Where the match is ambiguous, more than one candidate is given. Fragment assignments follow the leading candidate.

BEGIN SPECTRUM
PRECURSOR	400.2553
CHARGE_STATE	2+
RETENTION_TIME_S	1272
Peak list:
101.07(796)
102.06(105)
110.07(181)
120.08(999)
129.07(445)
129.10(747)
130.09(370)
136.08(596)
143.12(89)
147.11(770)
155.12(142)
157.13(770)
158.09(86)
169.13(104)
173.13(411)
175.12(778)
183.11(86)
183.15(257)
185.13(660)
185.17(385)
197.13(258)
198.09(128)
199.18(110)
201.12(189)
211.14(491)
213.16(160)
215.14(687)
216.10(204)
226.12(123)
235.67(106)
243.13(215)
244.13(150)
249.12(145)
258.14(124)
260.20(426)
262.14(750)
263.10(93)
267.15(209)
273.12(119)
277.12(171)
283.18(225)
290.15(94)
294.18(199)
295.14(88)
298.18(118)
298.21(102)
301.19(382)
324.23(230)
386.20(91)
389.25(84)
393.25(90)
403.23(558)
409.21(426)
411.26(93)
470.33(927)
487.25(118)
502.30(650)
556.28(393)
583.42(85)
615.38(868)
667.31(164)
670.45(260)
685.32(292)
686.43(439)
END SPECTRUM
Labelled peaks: 175.12 y1 +R, 290.15 y2 +D, 403.23 y3 +I, 502.30 y4 +V, 615.38 y5 +L, 185.13 b2 +LA, 298.21 b3 +L, 158.09 y1-NH3, 273.12 y2-NH3, 386.20 y3-NH3, 157.13 a2
Leading candidate: LALVIDR
Match probability: 99%
Chemical formula: C36H66N10O10; Monoisotopic mass: 798.4963 Da; Bonds covered: 5 of 6; Species: Saccharomyces cerevisiae; Residues the ladder does not order: L1-A2

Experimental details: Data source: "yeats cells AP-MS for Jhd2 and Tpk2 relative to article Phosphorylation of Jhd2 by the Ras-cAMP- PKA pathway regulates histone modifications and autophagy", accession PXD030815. Sample source (organism): Saccharomyces cerevisiae. Protein cleavage by trypsin. Note that the data were acquired on Q Exactive HF with HCD fragmentation.